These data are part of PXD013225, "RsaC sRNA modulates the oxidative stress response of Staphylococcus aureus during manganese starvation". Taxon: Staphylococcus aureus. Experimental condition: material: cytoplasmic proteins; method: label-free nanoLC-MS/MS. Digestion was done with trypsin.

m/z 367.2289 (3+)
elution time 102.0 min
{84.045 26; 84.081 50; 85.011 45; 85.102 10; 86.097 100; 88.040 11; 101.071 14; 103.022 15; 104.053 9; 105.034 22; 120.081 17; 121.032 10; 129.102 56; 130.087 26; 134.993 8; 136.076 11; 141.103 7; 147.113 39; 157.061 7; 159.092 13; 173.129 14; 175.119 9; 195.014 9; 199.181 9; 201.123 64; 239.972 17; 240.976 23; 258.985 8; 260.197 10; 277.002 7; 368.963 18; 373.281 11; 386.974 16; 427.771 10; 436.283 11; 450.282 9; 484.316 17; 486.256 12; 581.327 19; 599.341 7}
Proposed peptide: DIKELQLIK
Conf.: 99%
Modified residues: none | Share of listed intensity explained: 61% | Cleavages seen: 6 of 8 | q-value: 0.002 | From protein: Arginine repressor (argR, P63579) | Residues: 45-53 | Neutral mass: 1098.665 Da | Residues the ladder does not order: D1-I2, K3-E4
Labelled peaks:
  84.045 imm. E-H2O
  84.081 imm. K-NH3
  86.097 imm. L/I
  88.040 a1+
  101.071 imm. Q
  129.102 y1-H2O+
  130.087 y1-NH3+
  147.113 y1+
  201.123 a2+
  260.197 y2+
  373.281 y3+
  427.771 y7-NH3++
  436.283 y7++
  484.316 y4-NH3+
  486.256 b4+
  581.327 b5-H2O+
  599.341 b5+